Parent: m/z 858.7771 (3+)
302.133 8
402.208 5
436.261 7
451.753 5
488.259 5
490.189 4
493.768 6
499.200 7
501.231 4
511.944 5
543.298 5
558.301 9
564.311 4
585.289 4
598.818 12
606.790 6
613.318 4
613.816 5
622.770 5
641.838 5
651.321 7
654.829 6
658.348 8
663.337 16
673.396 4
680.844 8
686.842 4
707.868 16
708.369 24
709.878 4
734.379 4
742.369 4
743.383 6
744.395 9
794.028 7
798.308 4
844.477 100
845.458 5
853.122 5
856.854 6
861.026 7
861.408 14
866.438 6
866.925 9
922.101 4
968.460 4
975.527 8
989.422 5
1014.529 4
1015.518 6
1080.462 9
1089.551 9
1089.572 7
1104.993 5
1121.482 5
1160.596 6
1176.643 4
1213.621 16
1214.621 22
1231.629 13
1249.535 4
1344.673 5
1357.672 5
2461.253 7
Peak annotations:
844.477: y8
708.369: b13²⁺ iso1
1214.621: b11
1213.621: y12-H2O
707.868: b13²⁺
663.337: b12-H2O²⁺
1231.629: y12
598.818: b11-H2O²⁺
1089.551: y10
680.844: y13²⁺
302.133: int TEA
975.527: y9
743.383: b14²⁺
1160.596: y11
488.259: y9²⁺
1014.529: b9
734.379: b14-H2O²⁺
585.289: int PSTLDA
Top candidate: KLIDN[+0.9840]GVLC[+57.0215]VTEAANMPSTLDAIK
Reliability: 75%
Not ruled out: other [25%]

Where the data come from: The sample comes from Flavobacterium johnsoniae. The sample: medium: CYE medium. enzyme=trypsin. Run on timsTOF Pro.